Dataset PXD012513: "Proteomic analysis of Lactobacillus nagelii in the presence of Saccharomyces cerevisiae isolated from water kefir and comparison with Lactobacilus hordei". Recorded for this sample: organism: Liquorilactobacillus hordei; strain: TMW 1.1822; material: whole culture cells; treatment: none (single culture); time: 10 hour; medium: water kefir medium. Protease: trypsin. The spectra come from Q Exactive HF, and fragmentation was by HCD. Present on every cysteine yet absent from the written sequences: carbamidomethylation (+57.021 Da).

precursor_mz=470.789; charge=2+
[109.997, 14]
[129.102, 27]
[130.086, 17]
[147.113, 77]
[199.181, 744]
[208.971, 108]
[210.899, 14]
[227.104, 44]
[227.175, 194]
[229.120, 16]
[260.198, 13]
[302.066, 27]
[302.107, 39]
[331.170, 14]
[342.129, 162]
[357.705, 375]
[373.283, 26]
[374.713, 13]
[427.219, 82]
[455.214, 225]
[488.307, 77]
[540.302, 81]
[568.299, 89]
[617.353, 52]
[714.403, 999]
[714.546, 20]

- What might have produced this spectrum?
  * IIPEDLLK - 99%

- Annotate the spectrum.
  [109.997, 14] none
[129.102, 27] y1-H2O
[130.086, 17] y1-NH3
[147.113, 77] y1
[199.181, 744] a2
[208.971, 108] none
[210.899, 14] none
[227.104, 44] internal PE
[227.175, 194] b2
[229.120, 16] internal DL
[260.198, 13] y2
[302.066, 27] none
[302.107, 39] none
[331.170, 14] none
[342.129, 162] internal PED
[357.705, 375] y6++
[373.283, 26] y3
[374.713, 13] none
[427.219, 82] none
[455.214, 225] internal IPED
[488.307, 77] y4
[540.302, 81] a5
[568.299, 89] b5
[617.353, 52] y5
[714.403, 999] y6
[714.546, 20] none

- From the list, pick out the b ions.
  b2 and b5.

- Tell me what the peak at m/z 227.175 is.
  Peak at m/z 227.175, assigned b2: the first 2 residues (II), charge 1+.

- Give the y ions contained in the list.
  y1, y2, y3, y4, y5 and y6.

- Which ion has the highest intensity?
  The peak at m/z 714.403 is y6: the last 6 residues (PEDLLK), charge 1+.